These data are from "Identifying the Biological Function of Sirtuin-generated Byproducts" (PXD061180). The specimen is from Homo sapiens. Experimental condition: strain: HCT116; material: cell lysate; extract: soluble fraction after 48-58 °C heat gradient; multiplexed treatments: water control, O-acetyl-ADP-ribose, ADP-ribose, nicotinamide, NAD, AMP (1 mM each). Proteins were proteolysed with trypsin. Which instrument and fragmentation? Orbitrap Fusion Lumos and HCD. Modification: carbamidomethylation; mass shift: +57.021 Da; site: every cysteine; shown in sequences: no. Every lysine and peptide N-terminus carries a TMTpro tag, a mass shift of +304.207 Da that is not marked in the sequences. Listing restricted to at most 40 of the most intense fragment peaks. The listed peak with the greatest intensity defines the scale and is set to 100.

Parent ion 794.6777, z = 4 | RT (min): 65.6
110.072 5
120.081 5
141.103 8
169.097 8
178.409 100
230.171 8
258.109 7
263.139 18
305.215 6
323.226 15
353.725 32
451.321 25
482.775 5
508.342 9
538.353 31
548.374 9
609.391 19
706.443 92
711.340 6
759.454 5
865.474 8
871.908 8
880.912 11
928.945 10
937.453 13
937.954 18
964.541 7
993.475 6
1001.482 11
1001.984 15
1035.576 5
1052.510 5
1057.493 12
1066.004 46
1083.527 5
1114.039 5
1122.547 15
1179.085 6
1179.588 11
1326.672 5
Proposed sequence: NGPGFHNDIDSNSTIQEILIPASK (prob. 90%)
Mass error: +0.3 ppm
Explained intensity: 66%
Neutral mass: 3174.682 Da
Residues the ladder does not order: N1-T14
Peak labels:
110.072 5 imm. H
120.081 5 imm. F
141.103 8 int PA-CO
169.097 8 int PA
178.409 100 none
230.171 8 none
258.109 7 int QE
263.139 18 none
305.215 6 whole tag
323.226 15 none
353.725 32 y4^2+
451.321 25 y1
482.775 5 none
508.342 9 none
538.353 31 y2
548.374 9 none
609.391 19 y3
706.443 92 y4
711.340 6 none
759.454 5 none
865.474 8 none
871.908 8 b14-H2O^2+
880.912 11 b14^2+
928.945 10 b15-NH3^2+
937.453 13 b15^2+
937.954 18 b15^2+ M+1
964.541 7 none
993.475 6 none
1001.482 11 b16^2+
1001.984 15 b16^2+ M+1
1035.576 5 none
1052.510 5 none
1057.493 12 b17-NH3^2+
1066.004 46 b17^2+
1083.527 5 none
1114.039 5 b18-NH3^2+
1122.547 15 b18^2+
1179.085 6 b19^2+
1179.588 11 b19^2+ M+1
1326.672 5 none